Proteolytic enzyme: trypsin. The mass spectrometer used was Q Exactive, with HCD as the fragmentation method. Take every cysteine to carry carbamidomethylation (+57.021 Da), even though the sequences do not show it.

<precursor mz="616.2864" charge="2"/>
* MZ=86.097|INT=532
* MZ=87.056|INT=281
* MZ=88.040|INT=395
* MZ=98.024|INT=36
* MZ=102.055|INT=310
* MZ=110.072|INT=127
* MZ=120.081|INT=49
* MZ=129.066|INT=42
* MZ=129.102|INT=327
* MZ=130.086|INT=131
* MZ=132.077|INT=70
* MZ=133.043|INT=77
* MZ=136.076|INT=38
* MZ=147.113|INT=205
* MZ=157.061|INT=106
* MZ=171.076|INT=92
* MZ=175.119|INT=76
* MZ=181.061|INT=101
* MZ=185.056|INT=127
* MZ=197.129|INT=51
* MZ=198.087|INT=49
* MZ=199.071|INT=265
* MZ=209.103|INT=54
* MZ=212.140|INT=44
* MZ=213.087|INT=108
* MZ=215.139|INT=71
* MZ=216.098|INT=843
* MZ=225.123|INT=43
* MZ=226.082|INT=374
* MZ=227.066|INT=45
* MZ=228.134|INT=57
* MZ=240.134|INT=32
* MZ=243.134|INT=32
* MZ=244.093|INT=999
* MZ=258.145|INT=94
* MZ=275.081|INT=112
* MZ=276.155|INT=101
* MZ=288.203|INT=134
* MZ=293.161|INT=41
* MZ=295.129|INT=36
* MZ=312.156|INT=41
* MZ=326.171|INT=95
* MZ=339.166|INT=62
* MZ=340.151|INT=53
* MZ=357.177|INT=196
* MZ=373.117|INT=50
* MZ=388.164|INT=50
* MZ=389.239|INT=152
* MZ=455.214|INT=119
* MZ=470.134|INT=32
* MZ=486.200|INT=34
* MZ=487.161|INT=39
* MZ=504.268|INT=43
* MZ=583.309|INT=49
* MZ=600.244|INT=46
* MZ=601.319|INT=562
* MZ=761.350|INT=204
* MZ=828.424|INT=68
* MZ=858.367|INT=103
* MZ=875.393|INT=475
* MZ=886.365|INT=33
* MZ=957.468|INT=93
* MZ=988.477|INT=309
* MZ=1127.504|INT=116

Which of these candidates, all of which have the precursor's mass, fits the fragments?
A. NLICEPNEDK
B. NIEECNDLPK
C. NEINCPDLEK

Answer: C
For the b and y ions, the match counts are 2 for A, 4 for B and 10 for C.

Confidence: 99%
What each peak is: 86.097 [L/I immonium] | 87.056 [a1] | 88.040 [D immonium] | 102.055 [E immonium] | 129.102 [y1-H2O] | 130.086 [y1-NH3] | 133.043 [C(cam) immonium] | 147.113 [y1] | 213.087 [int PD] | 215.139 [int EI-CO] | 216.098 [a2] | 225.123 [int EI-H2O] | 226.082 [b2-H2O] | 227.066 [b2-NH3] | 228.134 [int IN] | 243.134 [int EI] | 244.093 [b2] | 258.145 [y2-H2O] | 275.081 [int NC] | 276.155 [y2] | 326.171 [int PDL] | 339.166 [b3-H2O] | 340.151 [b3-NH3] | 357.177 [b3] | 373.117 [int CPD] | 388.164 [int INC] | 389.239 [y3] | 455.214 [int PDLE] | 486.200 [int CPDL] | 487.161 [int NCPD] | 504.268 [y4] | 583.309 [y5-H2O] | 601.319 [y5] | 761.350 [y6] | 858.367 [y7-NH3] | 875.393 [y7] | 988.477 [y8]